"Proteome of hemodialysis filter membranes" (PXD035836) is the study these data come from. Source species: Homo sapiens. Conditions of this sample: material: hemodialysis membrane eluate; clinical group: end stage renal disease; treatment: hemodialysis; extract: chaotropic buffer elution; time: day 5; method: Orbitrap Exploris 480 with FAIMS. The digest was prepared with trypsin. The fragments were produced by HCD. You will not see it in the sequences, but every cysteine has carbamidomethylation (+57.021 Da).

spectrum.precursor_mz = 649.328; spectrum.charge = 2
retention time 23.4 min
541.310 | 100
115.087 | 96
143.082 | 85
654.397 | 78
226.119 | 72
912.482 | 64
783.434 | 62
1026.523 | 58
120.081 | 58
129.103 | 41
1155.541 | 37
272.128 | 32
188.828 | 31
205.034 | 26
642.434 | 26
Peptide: AAENEEIGSHIK (firm)
Molecular formula: C54H88N16O21
Intensity explained: 71%
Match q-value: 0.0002
Specificity: one end was not made by the enzyme
Order not shown by the fragments: G8-K12
Ion assignments: [(115.087, "a2"), (129.103, "y1-H2O"), (143.082, "b2"), (272.128, "b3"), (541.310, "y5"), (654.397, "y6"), (783.434, "y7"), (912.482, "y8"), (1026.523, "y9")]